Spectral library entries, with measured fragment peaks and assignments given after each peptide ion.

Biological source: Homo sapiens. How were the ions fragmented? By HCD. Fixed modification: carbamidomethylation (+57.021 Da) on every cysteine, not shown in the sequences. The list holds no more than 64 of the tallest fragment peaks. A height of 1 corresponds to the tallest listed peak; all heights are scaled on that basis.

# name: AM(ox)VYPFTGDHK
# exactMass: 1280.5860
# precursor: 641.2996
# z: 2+
Peak m/z & Abundance & assignment \\
127.087 & 0.05 &  \\
129.102 & 0.33 & y1-H2O \\
130.086 & 0.10 & y1-NH3 \\
136.076 & 0.19 & imm. Y \\
138.055 & 0.73 &  \\
143.118 & 0.05 &  \\
147.113 & 0.18 & y1 \\
155.081 & 0.11 & b2-CH4SO \\
155.118 & 0.04 &  \\
156.077 & 0.09 &  \\
173.128 & 0.06 &  \\
175.119 & 0.16 &  \\
197.128 & 0.05 &  \\
201.123 & 0.05 &  \\
202.053 & 0.35 &  \\
212.103 & 0.06 &  \\
219.079 & 1.00 & b2 \\
219.116 & 0.13 & internal M(ox)V-CO \\
226.155 & 0.07 &  \\
235.143 & 0.07 &  \\
244.165 & 0.18 &  \\
245.128 & 0.06 & internal PF \\
246.181 & 0.05 &  \\
247.111 & 0.10 & internal M(ox)V \\
254.149 & 0.08 & b3-CH4SO \\
266.161 & 0.16 & y2-H2O \\
284.171 & 0.34 & y2 \\
290.153 & 0.06 & a3 \\
296.196 & 0.11 &  \\
312.154 & 0.07 &  \\
318.148 & 0.51 & b3 \\
327.201 & 0.05 &  \\
337.150 & 0.04 &  \\
346.175 & 0.06 & internal PFT \\
353.156 & 0.06 &  \\
381.151 & 0.08 &  \\
401.197 & 0.05 & y7^2+ \\
411.161 & 0.04 & internal TGDH \\
438.212 & 0.05 & y4-H2O \\
442.301 & 0.29 &  \\
456.219 & 0.08 & y4 \\
509.247 & 0.06 &  \\
518.223 & 0.13 & internal PFTGD \\
537.245 & 0.08 &  \\
539.255 & 0.05 & y5-H2O \\
557.266 & 0.18 & y5 \\
576.332 & 0.23 &  \\
609.289 & 0.22 &  \\
612.331 & 0.06 &  \\
627.289 & 0.06 &  \\
637.273 & 0.05 &  \\
655.282 & 0.17 & internal PFTGDH \\
673.291 & 0.13 &  \\
681.286 & 0.05 &  \\
686.325 & 0.04 & y6-H2O \\
704.334 & 0.08 & y6 \\
783.376 & 0.17 & y7-H2O \\
801.388 & 0.76 & y7 \\
877.437 & 0.07 &  \\
905.472 & 0.04 &  \\
906.471 & 0.05 &  \\
946.440 & 0.06 & y8-H2O \\
964.450 & 0.21 & y8 \\
1063.521 & 0.10 & y9 \\
Assignment confidence: 0.99

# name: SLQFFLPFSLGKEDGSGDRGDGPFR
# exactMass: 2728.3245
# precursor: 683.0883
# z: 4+
Peak m/z & Abundance & assignment \\
120.081 & 0.28 & imm. F \\
129.102 & 0.09 &  \\
173.129 & 0.74 & a2 \\
175.119 & 0.09 & y1 \\
183.150 & 0.06 &  \\
186.124 & 0.05 & internal GK \\
199.180 & 0.09 &  \\
201.123 & 0.22 & b2 \\
217.133 & 0.15 & internal PF-CO \\
227.175 & 0.06 &  \\
231.113 & 0.06 &  \\
233.165 & 0.11 & internal FL-CO \\
245.128 & 0.09 & internal PF \\
248.139 & 0.14 & internal QF-CO \\
261.160 & 0.06 & internal FL \\
267.149 & 0.17 & internal FF-CO \\
276.135 & 0.11 & internal QF \\
295.144 & 0.20 & internal FF \\
329.182 & 0.15 & b3 \\
332.160 & 0.11 & internal PFS \\
354.177 & 0.06 &  \\
372.188 & 0.05 &  \\
405.190 & 0.08 &  \\
406.176 & 0.06 &  \\
423.202 & 0.17 & internal QFF \\
453.245 & 0.06 &  \\
476.261 & 0.40 & y4 \\
486.311 & 0.07 &  \\
499.239 & 0.05 &  \\
499.489 & 0.05 &  \\
517.237 & 0.05 & y15^3+ \\
560.759 & 0.21 & y11^2+ \\
583.944 & 0.10 & y17^3+ \\
584.278 & 0.15 & y17^3+ isotope \\
618.273 & 0.06 & y12^2+ \\
628.557 & 0.06 &  \\
628.807 & 0.10 &  \\
633.300 & 0.10 &  \\
635.399 & 0.05 &  \\
659.645 & 0.07 &  \\
665.317 & 0.74 & y19^3+ \\
703.011 & 0.11 & y20^3+ \\
703.348 & 0.16 & y20^3+ isotope \\
746.843 & 0.10 & y14^2+ \\
759.844 & 0.05 &  \\
775.352 & 0.36 & y15^2+ \\
782.466 & 0.07 &  \\
831.895 & 0.15 & y16^2+ \\
843.741 & 0.09 & y23^3+ \\
844.411 & 0.05 &  \\
874.433 & 0.07 &  \\
875.413 & 0.34 & y17^2+ \\
895.552 & 0.12 &  \\
948.946 & 0.23 & y18^2+ \\
988.465 & 0.05 & y19-H2O^2+ \\
988.965 & 0.15 & y19-NH3^2+ \\
994.618 & 0.07 &  \\
997.471 & 1.00 & y19^2+ \\
1054.014 & 0.14 & y20^2+ \\
1095.670 & 0.09 &  \\
1120.515 & 0.06 & y11 \\
1127.545 & 0.07 & b21^2+ \\
1139.604 & 0.07 &  \\
1518.678 & 0.11 &  \\
Assignment confidence: 0.99

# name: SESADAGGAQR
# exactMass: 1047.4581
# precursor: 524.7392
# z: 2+
Peak m/z & Abundance & assignment \\
111.045 & 0.01 &  \\
126.056 & 0.07 &  \\
129.055 & 0.02 &  \\
131.082 & 0.05 & internal SA-CO \\
144.066 & 0.01 &  \\
154.050 & 0.12 &  \\
159.077 & 0.08 & internal SA \\
171.077 & 0.12 &  \\
171.088 & 0.01 &  \\
172.061 & 0.02 &  \\
175.120 & 0.06 & y1 \\
187.071 & 0.02 & internal AD \\
189.087 & 0.58 & a2 \\
199.072 & 0.03 & b2-H2O \\
217.082 & 0.67 & b2 \\
239.067 & 0.01 &  \\
243.099 & 0.01 &  \\
256.094 & 0.05 & internal SAD-H2O \\
274.104 & 0.13 & internal SAD \\
286.104 & 0.19 & b3-H2O \\
292.592 & 0.01 &  \\
300.064 & 0.02 &  \\
301.060 & 0.02 &  \\
302.061 & 0.03 &  \\
303.059 & 0.02 &  \\
303.179 & 0.02 & y2 \\
304.114 & 0.18 & b3 \\
327.132 & 0.02 &  \\
329.146 & 0.02 &  \\
334.028 & 0.01 &  \\
339.132 & 0.02 &  \\
339.991 & 0.01 &  \\
343.909 & 0.01 &  \\
345.143 & 0.02 & internal SADA \\
351.976 & 0.01 &  \\
357.140 & 0.09 & b4-H2O \\
370.884 & 0.01 &  \\
374.214 & 0.02 & y3 \\
385.135 & 0.02 &  \\
400.733 & 0.01 &  \\
405.996 & 0.01 &  \\
416.699 & 0.03 & y9^2+ \\
431.237 & 0.13 & y4 \\
454.162 & 0.03 &  \\
472.168 & 0.06 & b5-H2O \\
488.258 & 0.68 & y5 \\
490.179 & 0.05 & b5 \\
515.737 & 0.05 & parent-H2O^2+ \\
559.296 & 0.64 & y6 \\
657.299 & 0.03 & y7-NH3 \\
674.324 & 0.67 & y7 \\
745.361 & 0.37 & y8 \\
814.377 & 0.02 & y9-H2O \\
832.392 & 1.00 & y9 \\
Assignment confidence: 0.99

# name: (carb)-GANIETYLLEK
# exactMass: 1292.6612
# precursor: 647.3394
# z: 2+
Peak m/z & Abundance & assignment \\
101.035 & 0.35 & b1 \\
101.071 & 0.11 &  \\
120.081 & 0.14 &  \\
129.066 & 0.30 &  \\
129.102 & 0.27 & y1-H2O \\
130.086 & 0.08 & y1-NH3 \\
136.076 & 0.26 & imm. Y \\
144.077 & 0.17 & a2 \\
147.113 & 0.33 & y1 \\
166.706 & 0.06 &  \\
172.071 & 0.66 & b2 \\
173.128 & 0.08 &  \\
174.148 & 0.07 &  \\
183.113 & 0.12 &  \\
186.087 & 0.49 & internal AN \\
200.139 & 0.36 & internal NI-CO \\
201.123 & 0.11 &  \\
213.087 & 0.09 &  \\
215.139 & 0.13 & internal IE-CO \\
227.175 & 0.11 & internal LL \\
228.135 & 0.10 & internal NI \\
229.155 & 0.09 &  \\
237.123 & 0.06 & internal TY-CO \\
240.134 & 0.07 &  \\
241.092 & 0.17 &  \\
243.108 & 0.67 &  \\
243.134 & 0.18 & internal IE \\
244.092 & 0.06 &  \\
249.160 & 0.07 & internal YL-CO \\
254.149 & 0.19 &  \\
258.119 & 0.12 & a3 \\
258.145 & 0.30 & y2-H2O \\
265.118 & 0.20 & internal TY \\
276.155 & 0.38 & y2 \\
277.154 & 0.09 & internal YL \\
286.114 & 0.90 & b3 \\
311.171 & 0.15 &  \\
344.181 & 0.07 & internal IET \\
354.177 & 0.16 &  \\
371.204 & 0.09 & a4 \\
376.151 & 0.24 & internal ETY-H2O \\
378.202 & 0.29 & internal TYL \\
383.193 & 0.06 &  \\
389.239 & 0.56 & y3 \\
394.160 & 0.25 & internal ETY \\
399.199 & 0.15 & b4 \\
440.212 & 0.08 &  \\
461.240 & 0.08 &  \\
462.219 & 0.05 &  \\
489.234 & 0.17 &  \\
491.284 & 0.06 & internal TYLL \\
502.323 & 0.34 & y4 \\
507.246 & 0.31 & internal IETY \\
602.316 & 0.10 &  \\
620.328 & 0.11 &  \\
629.816 & 0.05 &  \\
665.386 & 0.28 & y5 \\
766.434 & 0.63 & y6 \\
774.346 & 0.06 & b7-H2O \\
877.468 & 0.28 & y7-H2O \\
895.477 & 1.00 & y7 \\
1008.561 & 0.27 & y8 \\
1105.573 & 0.10 & y9-NH3 \\
1176.618 & 0.05 & y10-NH3 \\
Assignment confidence: 0.99

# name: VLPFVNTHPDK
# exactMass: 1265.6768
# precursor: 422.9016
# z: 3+
Peak m/z & Abundance & assignment \\
102.056 & 0.02 &  \\
110.072 & 0.20 & imm. H \\
120.081 & 0.24 & imm. F \\
129.103 & 0.12 & y1-H2O \\
130.087 & 0.07 & y1-NH3 \\
136.076 & 0.12 &  \\
147.114 & 0.13 & y1 \\
157.135 & 0.03 &  \\
166.746 & 0.02 &  \\
175.120 & 0.03 &  \\
183.150 & 0.02 &  \\
185.130 & 0.02 &  \\
185.166 & 1.00 & a2 \\
199.182 & 0.02 &  \\
213.088 & 0.04 & internal PD \\
213.161 & 0.23 & b2 \\
215.140 & 0.02 &  \\
217.135 & 0.61 & internal PF-CO \\
219.150 & 0.14 & internal FV-CO \\
231.098 & 0.02 &  \\
233.166 & 0.06 &  \\
235.120 & 0.02 & internal HP \\
245.130 & 0.35 & internal PF \\
247.146 & 0.03 & internal FV \\
261.161 & 0.02 &  \\
262.141 & 0.09 & y2 \\
265.120 & 0.02 &  \\
335.149 & 0.02 & internal NTH-H2O \\
341.184 & 0.04 & y3-H2O \\
344.198 & 0.04 & internal PFV \\
353.159 & 0.06 & internal NTH \\
359.195 & 0.40 & y3 \\
406.224 & 0.01 &  \\
452.227 & 0.10 & internal VNTH \\
458.242 & 0.05 & internal PFVN \\
478.243 & 0.03 & y4-H2O \\
485.286 & 0.05 &  \\
496.254 & 0.04 & y4 \\
541.281 & 0.02 &  \\
547.337 & 0.03 &  \\
571.302 & 0.05 &  \\
581.287 & 0.02 &  \\
584.356 & 0.07 &  \\
597.303 & 0.06 & y5 \\
599.296 & 0.05 &  \\
636.284 & 0.01 &  \\
650.347 & 0.01 &  \\
664.312 & 0.03 &  \\
668.356 & 0.06 &  \\
678.339 & 0.03 &  \\
682.320 & 0.02 &  \\
682.395 & 0.03 &  \\
693.337 & 0.02 & y6-H2O \\
696.352 & 0.05 & internal PFVNTH \\
711.347 & 0.26 & y6 \\
731.418 & 0.01 &  \\
792.406 & 0.04 & y7-H2O \\
793.398 & 0.01 &  \\
810.416 & 0.31 & y7 \\
821.385 & 0.02 &  \\
939.473 & 0.02 & y8-H2O \\
940.464 & 0.01 & y8-NH3 \\
957.484 & 0.26 & y8 \\
1271.533 & 0.01 &  \\
Assignment confidence: 0.99

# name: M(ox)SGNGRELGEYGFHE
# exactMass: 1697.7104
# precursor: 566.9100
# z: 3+
Peak m/z & Abundance & assignment \\
102.055 & 0.24 & imm. E \\
110.072 & 1.00 & imm. H \\
120.081 & 0.46 & imm. F \\
129.103 & 0.21 &  \\
130.086 & 0.11 &  \\
136.076 & 0.43 & imm. Y \\
143.082 & 0.10 &  \\
143.118 & 0.11 & internal LG-CO \\
147.113 & 0.19 &  \\
148.060 & 0.06 & y1 \\
155.118 & 0.05 &  \\
156.077 & 0.09 &  \\
157.134 & 0.05 &  \\
159.077 & 0.07 & internal GE-CO \\
171.077 & 0.07 & b2-CH4SO \\
171.113 & 0.09 & internal LG \\
187.071 & 0.06 & internal GE \\
201.124 & 0.08 &  \\
207.080 & 0.16 & a2 \\
215.140 & 0.05 &  \\
235.074 & 0.14 & b2 \\
241.094 & 0.05 &  \\
244.153 & 0.10 &  \\
245.137 & 0.09 &  \\
252.061 & 0.05 &  \\
267.109 & 0.07 & y2-H2O \\
285.119 & 0.69 & y2 \\
326.640 & 0.08 & y5^2+ \\
416.299 & 0.05 &  \\
432.187 & 0.06 & y3 \\
489.210 & 0.30 & y4 \\
511.896 & 0.14 &  \\
539.913 & 0.06 &  \\
545.577 & 0.13 & parent-CH4SO^3+ \\
561.235 & 0.16 & parent-NH3^3+ \\
561.649 & 0.05 &  \\
606.255 & 0.06 &  \\
634.263 & 0.06 &  \\
638.290 & 0.06 & y11-H2O^2+ \\
639.245 & 0.09 &  \\
647.297 & 0.19 & y11^2+ \\
652.273 & 0.36 & y5 \\
659.802 & 0.05 &  \\
704.316 & 0.11 & y12^2+ \\
719.335 & 0.09 &  \\
723.822 & 0.06 & y13-H2O^2+ \\
728.366 & 0.05 &  \\
732.829 & 0.45 & y13^2+ \\
763.309 & 0.06 & y6-H2O \\
767.335 & 0.14 & b14-H2O^2+ \\
772.331 & 0.19 &  \\
776.345 & 0.31 &  \\
781.335 & 0.33 &  \\
790.345 & 0.05 &  \\
809.351 & 0.05 &  \\
838.334 & 0.19 & y7 \\
882.401 & 0.06 &  \\
889.441 & 0.08 &  \\
938.396 & 0.07 &  \\
988.285 & 0.05 &  \\
1180.523 & 0.10 &  \\
1249.546 & 0.06 &  \\
1267.558 & 0.09 &  \\
1277.553 & 0.09 &  \\
Assignment confidence: 0.99